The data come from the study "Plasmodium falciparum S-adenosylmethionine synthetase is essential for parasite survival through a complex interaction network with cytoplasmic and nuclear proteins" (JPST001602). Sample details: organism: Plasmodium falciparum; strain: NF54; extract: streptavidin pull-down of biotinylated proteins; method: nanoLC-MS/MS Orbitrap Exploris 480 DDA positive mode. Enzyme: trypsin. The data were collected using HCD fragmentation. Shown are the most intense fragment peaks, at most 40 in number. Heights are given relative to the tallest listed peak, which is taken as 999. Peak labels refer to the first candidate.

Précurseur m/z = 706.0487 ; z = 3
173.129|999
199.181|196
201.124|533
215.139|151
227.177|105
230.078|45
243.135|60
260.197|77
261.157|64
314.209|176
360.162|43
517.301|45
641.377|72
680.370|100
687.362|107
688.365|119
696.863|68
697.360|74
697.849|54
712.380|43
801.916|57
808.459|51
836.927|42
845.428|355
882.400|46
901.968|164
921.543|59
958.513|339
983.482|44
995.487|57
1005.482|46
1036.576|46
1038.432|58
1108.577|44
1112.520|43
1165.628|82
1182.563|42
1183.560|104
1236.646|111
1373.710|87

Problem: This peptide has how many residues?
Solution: 18 residues.

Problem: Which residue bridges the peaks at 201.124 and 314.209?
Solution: gap=113.085; residue=leucine or isoleucine (L/I); residue mass=113.084

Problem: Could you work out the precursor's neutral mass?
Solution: 2115.124 Da = 3 × (m/z − 1.00728).

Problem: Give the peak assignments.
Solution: y2 (260.197) | y4 (517.301) | y5 (680.370) | y6 (808.459) | y7 (921.543) | y8 (1036.576) | y9 (1165.628) | y10 (1236.646) | y11 (1373.710) | y11 2+ (687.362) | y13 2+ (801.916) | y14 2+ (845.428) | y15 2+ (901.968) | y16 2+ (958.513) | b2 (201.124) | b3 (314.209) | y14-NH3 2+ (836.927) | a2 (173.129) | int LI-CO (199.181) | int LI (227.177)

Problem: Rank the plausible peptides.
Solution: TVLISTQHAEDIKYEQLK
Reliability: secure

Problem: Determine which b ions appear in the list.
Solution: b2 and b3.

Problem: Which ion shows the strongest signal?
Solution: The signal at m/z 173.129 corresponds to a2, namely the first 2 residues (TV), charge 1+, minus CO.

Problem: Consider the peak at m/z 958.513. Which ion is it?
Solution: m/z 958.513 corresponds to y16 2+, i.e. the last 16 residues (LISTQHAEDIKYEQLK), charge 2+.

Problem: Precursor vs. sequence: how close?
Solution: Computed m/z 706.0477, giving +1.5 ppm error.